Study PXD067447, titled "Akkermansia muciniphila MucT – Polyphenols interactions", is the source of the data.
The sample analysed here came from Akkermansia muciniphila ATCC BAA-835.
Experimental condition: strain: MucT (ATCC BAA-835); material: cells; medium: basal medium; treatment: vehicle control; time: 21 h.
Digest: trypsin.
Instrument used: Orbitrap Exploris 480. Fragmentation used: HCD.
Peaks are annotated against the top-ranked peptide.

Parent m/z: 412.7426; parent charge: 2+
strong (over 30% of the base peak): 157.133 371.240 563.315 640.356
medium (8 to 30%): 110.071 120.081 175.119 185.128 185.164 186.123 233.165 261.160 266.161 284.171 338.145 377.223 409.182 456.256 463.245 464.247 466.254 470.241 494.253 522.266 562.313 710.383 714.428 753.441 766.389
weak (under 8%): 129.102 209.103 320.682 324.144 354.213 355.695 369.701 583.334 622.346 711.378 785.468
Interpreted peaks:
284.171	y2+ +HK
583.334	y4+ +LW
640.356	y5+ +G
320.682	y5++
753.441	y6+ +L
377.223	y6++
185.128	b2+ +AL
129.102	y1-H2O+
266.161	y2-H2O+
157.133	a2+
324.144	int WH
494.253	int GLWH
110.071	imm. H
Best match: ALGLWHK (high)
Mods: none
Molecular formula: C40H61N11O8
Calculated mass: 823.4705 Da
Bond coverage: 4 of 6
Species: Akkermansia muciniphila
Measured neutral mass: 823.471 Da
Looks chimeric with: IAEHAPFVPVR, 3+, precursor 412.57. Ions: y1+ 175.119, y3+ 371.240, b5+ 522.266, y6+ 714.428, b7+ 766.389, y7+ 785.468